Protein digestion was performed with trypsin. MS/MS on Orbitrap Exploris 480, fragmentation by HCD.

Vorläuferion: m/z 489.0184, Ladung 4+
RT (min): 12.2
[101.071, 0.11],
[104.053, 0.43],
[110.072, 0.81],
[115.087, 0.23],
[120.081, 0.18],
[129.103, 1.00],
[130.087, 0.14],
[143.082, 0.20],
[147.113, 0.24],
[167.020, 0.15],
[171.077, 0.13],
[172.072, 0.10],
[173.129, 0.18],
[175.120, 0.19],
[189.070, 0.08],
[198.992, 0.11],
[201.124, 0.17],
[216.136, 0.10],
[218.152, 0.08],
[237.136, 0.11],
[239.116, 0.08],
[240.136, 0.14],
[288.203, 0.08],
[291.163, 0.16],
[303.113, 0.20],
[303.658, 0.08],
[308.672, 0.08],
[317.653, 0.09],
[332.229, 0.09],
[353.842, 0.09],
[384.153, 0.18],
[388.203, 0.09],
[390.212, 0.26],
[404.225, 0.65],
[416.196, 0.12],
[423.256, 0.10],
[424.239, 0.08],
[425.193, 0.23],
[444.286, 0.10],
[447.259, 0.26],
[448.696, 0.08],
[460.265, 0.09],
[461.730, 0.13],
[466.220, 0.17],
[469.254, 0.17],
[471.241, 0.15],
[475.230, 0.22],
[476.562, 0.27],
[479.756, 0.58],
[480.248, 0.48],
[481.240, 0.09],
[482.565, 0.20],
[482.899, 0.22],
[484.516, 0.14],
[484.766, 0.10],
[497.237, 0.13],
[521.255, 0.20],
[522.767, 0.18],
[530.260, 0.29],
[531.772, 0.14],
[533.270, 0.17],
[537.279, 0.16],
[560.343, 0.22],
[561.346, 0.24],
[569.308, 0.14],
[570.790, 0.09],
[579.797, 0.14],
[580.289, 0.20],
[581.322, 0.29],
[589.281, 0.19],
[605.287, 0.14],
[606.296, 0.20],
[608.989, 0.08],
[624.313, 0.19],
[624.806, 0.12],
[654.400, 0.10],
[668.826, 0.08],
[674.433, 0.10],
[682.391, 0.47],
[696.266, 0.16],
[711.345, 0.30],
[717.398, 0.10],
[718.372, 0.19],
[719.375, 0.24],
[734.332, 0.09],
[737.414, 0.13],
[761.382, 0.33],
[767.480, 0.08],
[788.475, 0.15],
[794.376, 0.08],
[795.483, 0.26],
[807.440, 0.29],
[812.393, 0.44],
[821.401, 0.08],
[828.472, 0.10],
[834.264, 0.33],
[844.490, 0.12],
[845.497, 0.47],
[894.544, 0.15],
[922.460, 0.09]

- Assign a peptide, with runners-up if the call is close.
  DLRPSLIVHTSQHGQHK
Estimated probability: 0.99

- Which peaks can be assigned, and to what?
  129.10 [y1-H2O] | 110.07 [immonium H] | 682.39 [b6] | 530.26 [y9^2] | 795.48 [b7] | 147.11 [y1] | 521.26 [y9-H2O^2] | 589.28 [y5-NH3] | 469.25 [y4] | 201.12 [a2] | 894.54 [b8] | 130.09 [y1-NH3] | 484.52 [precursor-H2O^4] | 569.31 [b5] | 579.80 [y10^2] | 461.73 [y8^2] | 101.07 [immonium Q] | 484.77 [precursor-NH3^4] | 654.40 [a6] | 353.84 [y9^3] | 922.46 [y8] | 570.79 [y10-H2O^2] | 821.40 [y7] | 303.66 [y5^2] | 767.48 [a7]
Probably mixed in: QSADLHTSSFSQR, 3+, precursor 488.57. Ions: 175.12 [y1] | 390.21 [y3] | 537.28 [y4] | 624.31 [y5] | 711.35 [y6] | 812.39 [y7]